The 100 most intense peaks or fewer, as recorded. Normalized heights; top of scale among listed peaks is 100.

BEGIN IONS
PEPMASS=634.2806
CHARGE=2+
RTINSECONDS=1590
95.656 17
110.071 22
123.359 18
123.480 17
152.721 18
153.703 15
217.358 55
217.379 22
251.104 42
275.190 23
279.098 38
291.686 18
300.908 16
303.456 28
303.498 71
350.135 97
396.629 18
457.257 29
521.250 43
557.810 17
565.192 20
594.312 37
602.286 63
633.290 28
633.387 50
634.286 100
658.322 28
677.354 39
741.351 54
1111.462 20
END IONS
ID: DYAIM(ox)HGAAM(ox)R
Est. probability: 90%
PTMs: oxidation on M5 and oxidation on M10 | Elemental formula: C52H82N16O17S2 | Theoretical neutral mass: 1266.5485 Da | Backbone bonds with an ion: 4 of 10 | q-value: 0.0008 | Order not shown by the fragments: D1-Y2, I4-M5, G7-R11
Fragment matches: 634.286 p^2; 350.135 b3; 602.286 p-64^2; 741.351 y7-64; 521.250 y5; 251.104 a2; 279.098 b2; 594.312 y6-64; 658.322 y6; 110.071 imm. H

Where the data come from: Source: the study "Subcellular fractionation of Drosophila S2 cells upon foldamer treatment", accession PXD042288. Biological source: Drosophila melanogaster. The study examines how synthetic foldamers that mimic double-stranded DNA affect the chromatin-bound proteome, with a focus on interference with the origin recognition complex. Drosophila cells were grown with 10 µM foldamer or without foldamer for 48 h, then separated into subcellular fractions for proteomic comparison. Sample details: material: cultured cells; medium: Schneider's Drosophila medium; time: 48 h. Proteins were cut into peptides with trypsin. Spectra were recorded on Q Exactive HF using HCD fragmentation.